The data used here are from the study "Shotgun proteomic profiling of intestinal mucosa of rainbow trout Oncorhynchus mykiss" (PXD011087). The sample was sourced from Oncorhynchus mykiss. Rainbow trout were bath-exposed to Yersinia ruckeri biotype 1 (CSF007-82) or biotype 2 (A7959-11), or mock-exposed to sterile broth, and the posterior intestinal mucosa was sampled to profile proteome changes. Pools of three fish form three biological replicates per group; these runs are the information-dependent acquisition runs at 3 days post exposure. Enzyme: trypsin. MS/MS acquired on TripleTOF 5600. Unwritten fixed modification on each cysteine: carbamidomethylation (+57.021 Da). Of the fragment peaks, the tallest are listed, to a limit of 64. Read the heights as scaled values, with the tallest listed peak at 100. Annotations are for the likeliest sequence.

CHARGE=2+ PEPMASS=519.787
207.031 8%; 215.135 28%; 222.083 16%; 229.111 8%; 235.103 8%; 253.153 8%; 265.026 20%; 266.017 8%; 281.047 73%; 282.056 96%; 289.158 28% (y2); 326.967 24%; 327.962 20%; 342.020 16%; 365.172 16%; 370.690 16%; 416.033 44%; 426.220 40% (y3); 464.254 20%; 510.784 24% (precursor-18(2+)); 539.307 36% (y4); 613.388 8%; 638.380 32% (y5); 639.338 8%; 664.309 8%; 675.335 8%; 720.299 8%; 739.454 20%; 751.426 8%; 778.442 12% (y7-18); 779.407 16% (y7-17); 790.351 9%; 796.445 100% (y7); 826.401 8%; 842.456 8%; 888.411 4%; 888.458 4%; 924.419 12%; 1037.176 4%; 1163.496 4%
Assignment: EIGTVIHNR, probability 99%
PTMs: none
Elemental formula: C44H75N15O14
Monoisotopic mass: 1037.5618 Da
Cleavages seen: 5 of 8
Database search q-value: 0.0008
Protein match: Uncharacterized protein (LOC110486287, A0A8C7Q0D7)
Species: Oncorhynchus mykiss